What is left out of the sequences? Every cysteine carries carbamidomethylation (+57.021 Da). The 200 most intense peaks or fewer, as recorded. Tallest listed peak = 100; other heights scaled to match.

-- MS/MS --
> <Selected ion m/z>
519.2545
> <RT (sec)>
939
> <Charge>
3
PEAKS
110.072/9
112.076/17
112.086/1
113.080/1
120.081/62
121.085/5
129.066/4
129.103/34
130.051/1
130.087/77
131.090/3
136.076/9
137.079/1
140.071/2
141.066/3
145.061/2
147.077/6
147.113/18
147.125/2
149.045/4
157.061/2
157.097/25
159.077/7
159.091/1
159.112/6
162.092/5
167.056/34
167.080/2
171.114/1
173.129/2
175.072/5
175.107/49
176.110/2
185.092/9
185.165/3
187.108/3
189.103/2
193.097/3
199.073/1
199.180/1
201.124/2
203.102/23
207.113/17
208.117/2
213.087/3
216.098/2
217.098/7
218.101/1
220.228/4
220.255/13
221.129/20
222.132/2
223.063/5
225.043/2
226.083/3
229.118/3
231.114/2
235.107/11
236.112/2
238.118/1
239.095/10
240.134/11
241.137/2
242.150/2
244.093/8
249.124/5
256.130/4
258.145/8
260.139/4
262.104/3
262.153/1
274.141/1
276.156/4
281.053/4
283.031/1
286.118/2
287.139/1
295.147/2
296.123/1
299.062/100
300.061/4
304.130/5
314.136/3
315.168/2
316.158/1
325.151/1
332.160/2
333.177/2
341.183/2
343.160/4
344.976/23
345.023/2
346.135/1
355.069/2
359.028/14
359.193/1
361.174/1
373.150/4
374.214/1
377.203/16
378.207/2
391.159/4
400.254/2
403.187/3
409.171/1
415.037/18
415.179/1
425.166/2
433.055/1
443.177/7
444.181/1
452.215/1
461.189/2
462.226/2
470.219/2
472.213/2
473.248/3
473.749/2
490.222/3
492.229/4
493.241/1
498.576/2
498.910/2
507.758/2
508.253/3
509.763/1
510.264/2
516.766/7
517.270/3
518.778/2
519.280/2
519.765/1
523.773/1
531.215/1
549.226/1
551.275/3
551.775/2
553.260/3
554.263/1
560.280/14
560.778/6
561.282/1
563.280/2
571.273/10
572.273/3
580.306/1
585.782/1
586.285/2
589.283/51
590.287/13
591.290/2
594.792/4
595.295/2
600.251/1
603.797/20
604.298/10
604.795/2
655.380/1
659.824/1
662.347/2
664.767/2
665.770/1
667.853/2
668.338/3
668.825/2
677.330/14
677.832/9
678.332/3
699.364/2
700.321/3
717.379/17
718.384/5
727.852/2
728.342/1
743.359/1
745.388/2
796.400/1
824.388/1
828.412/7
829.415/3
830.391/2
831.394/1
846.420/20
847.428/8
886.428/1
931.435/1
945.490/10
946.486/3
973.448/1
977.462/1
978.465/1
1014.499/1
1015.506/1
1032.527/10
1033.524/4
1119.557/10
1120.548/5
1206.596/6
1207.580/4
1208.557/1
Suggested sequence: TTFSSSVEKPDTEK [99%]
PTMs: none; Elemental formula: C66H106N16O27; Calculated monoisotopic mass: 1554.7413 Da; Precursor mass error: +0.2 ppm; Matched intensity: 60%; Cleavages seen: 13 of 13; Residues whose order the peaks leave open: none
Assignments: [(120.081, "imm. F"), (121.085, "imm. F isotope"), (129.103, "y1-H2O"), (130.087, "y1-NH3"), (131.090, "y1-NH3 isotope"), (147.077, "SS-CO internal"), (147.113, "y1"), (157.061, "SS-H2O internal"), (159.112, "SV-CO internal"), (175.072, "SS internal"), (175.107, "a2"), (176.110, "a2 isotope"), (185.092, "b2-H2O"), (187.108, "SV internal"), (189.103, "y3 2+"), (201.124, "VE-CO internal"), (203.102, "b2"), (207.113, "FS-CO internal"), (208.117, "FS-CO internal isotope"), (213.087, "PD internal"), (217.098, "FS-H2O internal"), (218.101, "FS-H2O internal isotope"), (221.129, "TF-CO internal"), (222.132, "TF-CO internal isotope"), (229.118, "VE internal"), (231.114, "TF-H2O internal"), (235.107, "FS internal"), (236.112, "FS internal isotope"), (244.093, "SSS-H2O internal"), (249.124, "TF internal"), (256.130, "SSV-H2O internal"), (258.145, "y2-H2O"), (262.104, "SSS internal"), (274.141, "SSV internal"), (276.156, "y2"), (295.147, "y5 2+"), (296.123, "PDT-H2O internal"), (314.136, "PDT internal"), (332.160, "b3-H2O"), (341.183, "KPD internal"), (359.193, "y6 2+"), (361.174, "SSSV internal"), (377.203, "y3"), (378.207, "y3 isotope"), (409.171, "FSSS internal"), (443.177, "PDTE internal"), (444.181, "PDTE internal isotope"), (473.248, "y8 2+"), (473.749, "y8 2+ isotope"), (492.229, "y4"), (507.758, "y9-H2O 2+"), (508.253, "y9-NH3 2+"), (516.766, "y9 2+"), (517.270, "y9 2+ isotope"), (551.275, "y10-H2O 2+"), (551.775, "y10-H2O 2+ isotope"), (560.280, "y10 2+"), (560.778, "y10 2+ isotope"), (561.282, "y10 2+ 2nd isotope"), (571.273, "y5-H2O"), (572.273, "y5-H2O isotope"), (589.283, "y5"), (590.287, "y5 isotope"), (591.290, "y5 2nd isotope"), (594.792, "y11-H2O 2+"), (595.295, "y11-H2O 2+ isotope"), (603.797, "y11 2+"), (604.298, "y11 2+ isotope"), (604.795, "y11 2+ 2nd isotope"), (677.330, "y12 2+"), (677.832, "y12 2+ isotope"), (678.332, "y12 2+ 2nd isotope"), (699.364, "y6-H2O"), (717.379, "y6"), (718.384, "y6 isotope"), (727.852, "y13 2+"), (828.412, "y7-H2O"), (829.415, "y7-H2O isotope"), (846.420, "y7"), (847.428, "y7 isotope"), (945.490, "y8"), (946.486, "y8 isotope"), (1032.527, "y9"), (1033.524, "y9 isotope"), (1119.557, "y10"), (1206.596, "y11")]

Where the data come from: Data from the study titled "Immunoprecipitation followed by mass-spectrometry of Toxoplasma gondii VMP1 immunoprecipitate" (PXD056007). The sample was prepared from Toxoplasma gondii RH. Conditions of this sample: strain: RH TIR1; material: tachyzoites grown in human foreskin fibroblasts; genotype: VMP1 auxin-inducible degron, HA-tagged; treatment: no auxin (IAA); time: 48 h post-infection; extract: anti-HA immunoprecipitate. The protease used was trypsin. The spectra come from Q Exactive HF, and fragmentation was by HCD.